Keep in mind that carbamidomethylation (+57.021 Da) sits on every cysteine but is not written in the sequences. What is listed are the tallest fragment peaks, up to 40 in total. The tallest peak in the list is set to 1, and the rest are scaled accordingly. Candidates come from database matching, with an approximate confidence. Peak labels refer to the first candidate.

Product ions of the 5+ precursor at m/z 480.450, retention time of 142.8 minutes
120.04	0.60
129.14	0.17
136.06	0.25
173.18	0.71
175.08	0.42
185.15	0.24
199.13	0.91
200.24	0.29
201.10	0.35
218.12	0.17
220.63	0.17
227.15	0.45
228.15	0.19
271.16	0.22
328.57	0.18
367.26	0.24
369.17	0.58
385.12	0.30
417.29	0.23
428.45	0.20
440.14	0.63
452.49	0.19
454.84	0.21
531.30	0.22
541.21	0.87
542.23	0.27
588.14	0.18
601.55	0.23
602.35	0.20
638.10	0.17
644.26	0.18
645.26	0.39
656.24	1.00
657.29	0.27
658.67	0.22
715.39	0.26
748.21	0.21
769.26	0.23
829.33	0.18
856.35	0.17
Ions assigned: 175.08 y1 | 369.17 y3 | 185.15 y3^2 | 440.14 y4 | 220.63 y4^2 | 541.21 y5 | 271.16 y5^2 | 656.24 y6 | 328.57 y6^2 | 769.26 y7 | 385.12 y7^2 | 856.35 y8 | 227.15 b2 | 454.84 b8^2 | 658.67 b11^2 | 715.39 b12^2 | 199.13 a2 | 120.04 imm. F | 657.29 y6 13C
Ranking:
#1 LLDDGKEHFFINLSLDTAGHR | 0.99
Mods: none | Theoretical neutral mass: 2397.2077 Da | Share of listed intensity explained: 60% | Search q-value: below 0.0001 | Observed mass: 2397.214 Da | Order not fixed by the main ion series: D3-H8, F9-I11, G19-H20

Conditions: Sample species: Salmonella phage SPN3US. The sample: material: cells; medium: M9CA medium with glucose. The digesting enzyme was trypsin. Which instrument? Orbitrap Fusion Lumos. Fragments were measured at unit resolution, so match them within 0.5 m/z.